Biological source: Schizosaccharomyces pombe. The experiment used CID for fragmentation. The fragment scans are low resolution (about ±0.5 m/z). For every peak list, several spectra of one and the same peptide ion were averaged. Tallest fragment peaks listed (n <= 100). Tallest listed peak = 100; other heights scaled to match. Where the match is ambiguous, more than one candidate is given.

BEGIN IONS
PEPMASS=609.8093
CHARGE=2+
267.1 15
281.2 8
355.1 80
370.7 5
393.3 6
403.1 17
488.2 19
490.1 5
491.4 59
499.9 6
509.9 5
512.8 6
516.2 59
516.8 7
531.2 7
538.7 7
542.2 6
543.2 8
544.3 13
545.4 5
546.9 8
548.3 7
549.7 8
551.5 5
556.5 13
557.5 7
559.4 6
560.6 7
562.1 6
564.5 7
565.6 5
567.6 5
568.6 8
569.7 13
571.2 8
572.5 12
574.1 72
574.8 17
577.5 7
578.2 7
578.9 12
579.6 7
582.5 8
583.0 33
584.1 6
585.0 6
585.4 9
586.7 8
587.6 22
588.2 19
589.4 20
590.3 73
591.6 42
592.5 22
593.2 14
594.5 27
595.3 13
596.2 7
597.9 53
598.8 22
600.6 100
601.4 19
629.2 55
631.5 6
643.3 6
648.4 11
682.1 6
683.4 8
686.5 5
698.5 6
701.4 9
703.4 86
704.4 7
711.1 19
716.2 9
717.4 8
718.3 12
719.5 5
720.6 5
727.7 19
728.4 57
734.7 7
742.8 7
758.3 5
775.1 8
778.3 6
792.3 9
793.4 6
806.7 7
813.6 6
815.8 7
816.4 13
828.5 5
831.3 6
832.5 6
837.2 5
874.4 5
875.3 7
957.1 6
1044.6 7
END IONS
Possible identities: {"Q(-17.03)QYIIVDNSR": 0.99}
Mods: cyclisation to pyroglutamate on Q1 | Order taken from the database: Q1-Y3, D7-S9
Peak labels:
* 491.4 = y4
* 590.3 = y5
* 703.4 = y6
* 816.4 = y7
* 403.1 = b3
* 516.2 = b4
* 629.2 = b5
* 728.4 = b6
* 1044.6 = b9
* 488.2 = a4
* 600.6 = parent-H2O^2+
* 704.4 = y6 iso1